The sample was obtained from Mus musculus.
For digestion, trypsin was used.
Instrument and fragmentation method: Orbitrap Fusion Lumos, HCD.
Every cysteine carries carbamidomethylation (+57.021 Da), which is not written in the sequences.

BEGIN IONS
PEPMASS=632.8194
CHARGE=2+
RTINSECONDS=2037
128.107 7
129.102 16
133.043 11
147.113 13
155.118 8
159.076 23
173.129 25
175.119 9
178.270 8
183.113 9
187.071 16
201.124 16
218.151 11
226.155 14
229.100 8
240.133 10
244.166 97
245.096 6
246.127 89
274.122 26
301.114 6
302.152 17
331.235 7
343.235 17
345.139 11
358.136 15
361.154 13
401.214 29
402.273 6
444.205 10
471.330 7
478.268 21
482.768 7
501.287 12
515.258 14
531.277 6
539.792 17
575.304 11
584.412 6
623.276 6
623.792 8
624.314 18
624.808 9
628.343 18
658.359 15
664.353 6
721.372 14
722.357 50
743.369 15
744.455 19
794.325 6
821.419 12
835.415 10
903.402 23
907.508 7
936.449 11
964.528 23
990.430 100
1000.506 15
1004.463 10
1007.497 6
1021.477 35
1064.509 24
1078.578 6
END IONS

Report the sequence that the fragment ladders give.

The neutral mass is 1263.624 Da for the 2+ precursor at m/z 632.8194.

y ions: C-terminus first, starting mass water plus a proton (19.018):
y1 147.113: +128.095 = K
y2 244.166: +97.053 = P
y3 343.235: +99.069 = V
y4 471.330: +128.095 = K
y5 584.412: +113.082 = L/I
y7 907.508: +323.096 = maybe C(+57.02) + Y; order not shown
y8 964.528: +57.020 = G
y9 1078.578: +114.050 = N
How far from the last y ion to MH+? 186.05 = maybe A + D, or E + G; order not shown

b ladder from the N-terminus, baseline proton = 1.007:
b? 187.071: +186.064 = maybe W, or A + D, or E + G; order not shown
b? 301.114: +114.043 = N
b? 358.136: +57.022 = G
b? 1021.477: +663.341 = residues not identified by this step
Beyond the last b ion, up to the whole peptide (MH+, less water): 225.14 = maybe K + P; order not shown

Partial sequence: <gap 186.064>NG<gap 323.096>LKVPK. L is written for L/I.

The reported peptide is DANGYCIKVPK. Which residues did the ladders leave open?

DA accounts for the 186.064 gap (calc. 186.064).
YC[Carbamidomethyl] accounts for the 323.096 gap (calc. 323.094).
The peptide's calculated mass is 1263.628 Da.

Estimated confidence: 99%
Annotated peaks:
* 147.113 = y1
* 244.166 = y2
* 343.235 = y3
* 471.330 = y4
* 584.412 = y5
* 907.508 = y7
* 964.528 = y8
* 482.768 = y8²⁺
* 1078.578 = y9
* 539.792 = y9²⁺
* 575.304 = y10²⁺
* 187.071 = b2
* 301.114 = b3
* 358.136 = b4
* 1021.477 = b9
* 129.102 = y1-H2O
* 226.155 = y2-H2O
* 531.277 = y9-NH3²⁺
* 159.076 = a2
* 624.314 = precursor-NH3²⁺
* 501.287 = internal CIKV
* 133.043 = immonium C(cam)
Looks chimeric with: CLSCDLNPER (2+, m/z 632.28): y1 175.119, b2 274.122, b3 361.154, y3 401.214, y4 515.258, y5 628.343, y6 743.369, y7 903.402, y8 990.430